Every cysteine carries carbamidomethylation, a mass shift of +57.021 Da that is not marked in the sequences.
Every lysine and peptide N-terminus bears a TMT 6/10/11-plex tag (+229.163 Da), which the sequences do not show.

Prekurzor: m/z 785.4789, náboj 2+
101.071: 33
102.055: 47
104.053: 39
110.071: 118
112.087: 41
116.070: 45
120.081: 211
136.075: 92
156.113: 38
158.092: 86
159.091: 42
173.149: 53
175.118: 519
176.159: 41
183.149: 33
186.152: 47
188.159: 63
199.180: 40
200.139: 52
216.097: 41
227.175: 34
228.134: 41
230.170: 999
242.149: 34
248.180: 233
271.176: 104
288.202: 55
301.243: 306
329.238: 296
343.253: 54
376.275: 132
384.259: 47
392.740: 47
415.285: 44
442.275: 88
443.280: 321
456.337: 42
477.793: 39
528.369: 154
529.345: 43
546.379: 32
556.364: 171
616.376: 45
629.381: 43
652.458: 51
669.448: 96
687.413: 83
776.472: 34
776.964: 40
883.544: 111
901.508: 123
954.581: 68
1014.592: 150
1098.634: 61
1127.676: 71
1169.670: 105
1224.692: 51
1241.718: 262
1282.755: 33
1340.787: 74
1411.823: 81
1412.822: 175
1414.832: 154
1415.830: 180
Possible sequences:
#1 VNILDVASGALLR, 99%
PTMs: only the fixed ones; Molecular formula: C67[13C]4H125N18[15N]O20; Theoretical neutral mass: 1568.9453 Da; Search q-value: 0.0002; Source protein: Transducin beta-like protein 3 (Tbl3, Q8C4J7); Residues the ladder does not order: D5-V6
Labelled peaks: 230.170 [whole tag] | 175.118 [y1] | 443.280 [b2] | 301.243 [a1] | 329.238 [b1] | 1241.718 [y12] | 556.364 [b3] | 528.369 [a3] | 1014.592 [y10] | 901.508 [y9] | 883.544 [b6] | 1169.670 [b10] | 271.176 [y2-NH3] | 669.448 [b4] | 158.092 [y1-NH3] | 687.413 [y7] | 1127.676 [y11] | 954.581 [b7] | 1098.634 [b9] | 288.202 [y2] | 200.139 [int(NI-CO)] | 1224.692 [y12-NH3] | 384.259 [y3-NH3] | 616.376 [y6] | 415.285 [a2] | 529.345 [y5] | 228.134 [int(NI)] | 112.087 [R-NH3 immonium] | 216.097 [int(ASG)] | 199.180 [int(IL-CO)] | 776.964 [p-NH3++] | 227.175 [int(IL)] | 242.149 [int(GAL)] | 776.472 [p-H2O++] | 1282.755 [b11]

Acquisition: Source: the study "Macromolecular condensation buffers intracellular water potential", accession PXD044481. Sample from Mus musculus. Sample conditions: material: primary lung fibroblasts; tmt channels: control, hypoosmotic, hyperosmotic, low temperature, high temperature (duplicates) mixed in one run. For digestion, trypsin was used. Run on Q Exactive, fragmented with HCD.